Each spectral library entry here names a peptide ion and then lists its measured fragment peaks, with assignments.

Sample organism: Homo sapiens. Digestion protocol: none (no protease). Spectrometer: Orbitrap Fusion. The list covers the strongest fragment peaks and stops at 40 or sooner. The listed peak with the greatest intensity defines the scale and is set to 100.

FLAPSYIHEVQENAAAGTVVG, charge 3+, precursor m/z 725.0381
110.071/2% "imm H";
120.081/8% "imm F";
129.102/1%;
173.484/3%;
175.108/11% "y2";
212.103/2%;
233.165/10% "a2";
261.160/10% "b2";
332.197/3% "b3";
633.371/1%;
703.520/2%;
707.075/2%;
727.346/3% "internal-PSYIHE";
826.409/4%;
861.427/2%;
897.447/2%;
954.468/3%;
1083.507/2%;
1157.601/2% "b10";
1197.560/5%;
1268.596/11%;
1285.670/1%;
1339.625/12%;
1410.672/5%;
1528.743/3% "b13";
1550.726/4%;
1599.780/9% "b14";
1621.770/3%;
1670.817/5% "b15";
1741.859/6% "b16";
1766.871/3%;
1798.871/3% "b17";
1837.913/3%;
1880.913/7%;
1881.919/18% "b18-H2O";
1899.926/19% "b18";
1980.984/100% "b19-H2O";
1998.995/41% "b19";
2098.064/50% "b20";
2107.870/4%
Estimated probability: 99%

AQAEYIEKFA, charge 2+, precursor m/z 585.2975
84.080/1% "imm K-NH3";
86.096/1% "imm L/I";
89.071/3%;
120.081/3% "imm F";
129.102/6%;
136.076/4% "imm Y";
166.050/2%;
183.077/5% "b2-NH3";
200.103/10% "b2";
201.087/2% "internal-AE";
237.124/3% "y2";
240.134/4% "internal-EK-H2O";
249.160/1%;
258.145/1% "internal-EK";
271.141/3% "b3";
364.151/3% "internal-AEY";
365.219/3% "y3";
400.184/1% "b4";
405.215/1% "internal-EKF";
406.198/1% "internal-EYI";
477.236/1% "y4-NH3";
494.262/4% "y4";
563.248/1% "b5";
606.279/1%;
607.347/2% "y5";
676.332/2% "b6";
770.409/5% "y6";
805.374/3% "b7";
810.406/1%;
881.442/5% "y7-H2O";
899.450/4% "y7";
933.469/7% "b8";
970.490/15% "y8";
1052.543/6% "a9";
1080.533/8% "b9";
1151.567/2%;
1169.586/100% "precursor"
Estimated probability: 99%

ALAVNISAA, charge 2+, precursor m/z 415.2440
86.096/97% "imm L/I";
87.055/9% "imm N";
89.059/17%;
131.081/11% "internal-SA-CO";
133.086/13%;
143.118/19% "internal-AV-CO";
157.133/84% "a2";
159.076/20% "internal-SA";
161.092/54% "y2";
171.113/15% "internal-AV";
173.481/9%;
179.102/43%;
185.129/72% "b2";
200.139/14% "internal-NI-CO";
214.119/10% "internal-VN";
228.134/11% "internal-NI";
248.124/12% "y3";
256.166/39% "b3";
285.156/30% "internal-AVN";
297.156/10% "internal-NIS-H2O";
315.166/7% "internal-NIS";
325.187/8%;
327.239/9% "a4";
355.234/10% "b4";
398.240/13% "internal-LAVN";
469.277/18% "b5";
475.251/7% "y5";
485.272/8%;
538.299/14%;
556.311/13% "y6-H2O";
582.362/23% "b6";
597.336/8%;
627.347/8% "y7-H2O";
645.357/8% "y7";
651.383/100% "b7-H2O";
652.377/15%;
669.394/24% "b7";
722.419/56% "b8-H2O";
739.410/9%;
740.431/22% "b8"
Estimated probability: 99%

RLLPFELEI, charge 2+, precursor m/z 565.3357
84.045/4% "imm E-H2O";
86.097/33% "imm L/I";
102.056/9% "imm E";
120.081/6% "imm F";
132.103/14% "y1";
133.086/2%;
173.479/5%;
173.488/2%;
197.130/7%;
199.181/2%;
217.135/3%;
239.091/2%;
243.136/16% "y2-H2O";
253.168/2% "b2-NH3";
261.146/4% "y2";
293.978/2%;
295.154/2%;
296.537/2%;
355.284/3% "a3";
365.060/11%;
374.174/3% "internal-PFE";
383.280/20% "b3";
393.532/2%;
485.794/3%;
556.333/3% "precursor-H2O^2+";
568.966/3%;
599.409/7% "a5";
616.300/3% "internal-PFELE";
627.404/9% "b5";
728.451/17% "a6";
747.398/6% "y6";
756.447/70% "b6";
824.500/2%;
841.539/12% "a7";
851.356/3%;
867.443/5%;
869.531/52% "b7";
970.578/7% "a8";
998.575/100% "b8";
1129.656/13%
Estimated probability: 99%